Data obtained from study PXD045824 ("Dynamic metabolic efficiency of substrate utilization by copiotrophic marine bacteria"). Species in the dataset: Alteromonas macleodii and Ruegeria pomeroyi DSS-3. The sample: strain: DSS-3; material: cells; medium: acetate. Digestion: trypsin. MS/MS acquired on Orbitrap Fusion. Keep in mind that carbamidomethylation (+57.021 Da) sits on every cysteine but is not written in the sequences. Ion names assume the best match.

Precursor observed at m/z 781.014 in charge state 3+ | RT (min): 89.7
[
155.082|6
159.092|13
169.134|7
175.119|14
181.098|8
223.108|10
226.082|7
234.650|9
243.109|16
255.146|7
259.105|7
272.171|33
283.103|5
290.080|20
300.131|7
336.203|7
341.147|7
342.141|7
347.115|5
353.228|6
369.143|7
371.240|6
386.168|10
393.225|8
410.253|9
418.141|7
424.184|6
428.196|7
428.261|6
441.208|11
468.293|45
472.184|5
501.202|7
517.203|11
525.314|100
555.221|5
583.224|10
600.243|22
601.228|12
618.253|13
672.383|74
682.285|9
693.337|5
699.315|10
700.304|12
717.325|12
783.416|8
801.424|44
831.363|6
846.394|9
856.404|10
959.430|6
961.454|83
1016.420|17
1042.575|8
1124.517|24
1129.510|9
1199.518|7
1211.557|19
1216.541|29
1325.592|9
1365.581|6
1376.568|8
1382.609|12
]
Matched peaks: 272.171 (y2); 371.240 (y3); 468.293 (y4); 234.650 (y4++); 525.314 (y5); 672.383 (y6); 801.424 (y7); 961.454 (y8); 1124.517 (y9); 1211.557 (y10); 1325.592 (y11); 1382.609 (y12); 386.168 (b4); 517.203 (b5); 618.253 (b6); 717.325 (b7); 831.363 (b8); 959.430 (b9); 255.146 (y2-NH3); 353.228 (y3-H2O); 783.416 (y7-H2O); 1365.581 (y12-NH3); 369.143 (b4-NH3); 600.243 (b6-H2O); 601.228 (b6-NH3); 699.315 (b7-H2O); 700.304 (b7-NH3); 1199.518 (b12-H2O); 155.082 (internal-GP); 243.109 (internal-NQ); 259.105 (internal-GNS); 290.080 (internal-CE); 300.131 (internal-NQG); 410.253 (internal-GPVR); 418.141 (internal-GDNM)
Candidate sequences:
1) VGDNMTVNQGNSYCEFGPVRP (99%)
Chemical formula: C98H149N29O34S2 | Intensity explained: 73% | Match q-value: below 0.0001 | Species: Ruegeria pomeroyi | Residues the ladder does not order: V1-N4, R20-P21
Apparently also in the isolation window: WCSLCYENGAFR (2+, m/z 781.83): 175.119 (y1); 347.115 (b2); 393.225 (y3); 1016.420 (y8); 1129.510 (y9); 1216.541 (y10); 1376.568 (y11)